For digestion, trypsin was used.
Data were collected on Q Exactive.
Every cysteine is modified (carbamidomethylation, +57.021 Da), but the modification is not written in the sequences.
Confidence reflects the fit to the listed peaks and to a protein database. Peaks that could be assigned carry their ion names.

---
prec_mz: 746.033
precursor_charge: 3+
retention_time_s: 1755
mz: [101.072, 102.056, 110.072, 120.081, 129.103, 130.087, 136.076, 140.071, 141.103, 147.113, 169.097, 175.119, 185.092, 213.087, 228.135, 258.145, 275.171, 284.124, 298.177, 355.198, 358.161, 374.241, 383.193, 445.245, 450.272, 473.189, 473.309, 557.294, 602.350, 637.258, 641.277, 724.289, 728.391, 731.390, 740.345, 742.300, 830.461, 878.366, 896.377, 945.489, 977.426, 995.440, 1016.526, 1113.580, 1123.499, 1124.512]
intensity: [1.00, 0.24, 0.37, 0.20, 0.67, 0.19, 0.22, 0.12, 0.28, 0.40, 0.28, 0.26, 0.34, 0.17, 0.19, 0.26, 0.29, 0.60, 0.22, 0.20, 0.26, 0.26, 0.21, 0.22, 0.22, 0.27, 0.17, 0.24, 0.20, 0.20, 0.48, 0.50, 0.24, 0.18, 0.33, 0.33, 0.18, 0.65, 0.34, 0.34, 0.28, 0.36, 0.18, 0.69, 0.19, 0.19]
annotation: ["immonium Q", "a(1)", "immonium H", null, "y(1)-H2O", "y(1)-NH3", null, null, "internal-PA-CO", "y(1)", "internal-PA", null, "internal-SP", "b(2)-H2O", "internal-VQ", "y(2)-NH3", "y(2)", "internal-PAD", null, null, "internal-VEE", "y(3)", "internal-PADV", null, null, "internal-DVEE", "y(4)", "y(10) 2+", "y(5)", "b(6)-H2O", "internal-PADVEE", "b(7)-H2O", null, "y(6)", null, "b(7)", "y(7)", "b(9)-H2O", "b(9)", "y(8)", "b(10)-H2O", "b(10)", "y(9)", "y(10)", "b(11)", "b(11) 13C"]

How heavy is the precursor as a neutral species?
The expression (m/z − 1.00728) × 3 evaluates to 2235.077 Da.

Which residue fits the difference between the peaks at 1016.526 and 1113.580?
Measured gap 97.054 versus residue mass 97.053: a match to proline (P).

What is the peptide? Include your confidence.
ETGTEHSPGVQPADVEEVVQK, 99%

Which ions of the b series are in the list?
b7, b9, b10 and b11.

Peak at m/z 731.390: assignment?
m/z 731.390 is y(6): the last 6 residues (EEVVQK), charge 1+.

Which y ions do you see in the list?
y1, y2, y3, y4, y5, y6, y7, y8, y9 and y10.

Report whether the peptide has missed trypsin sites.
No missed sites.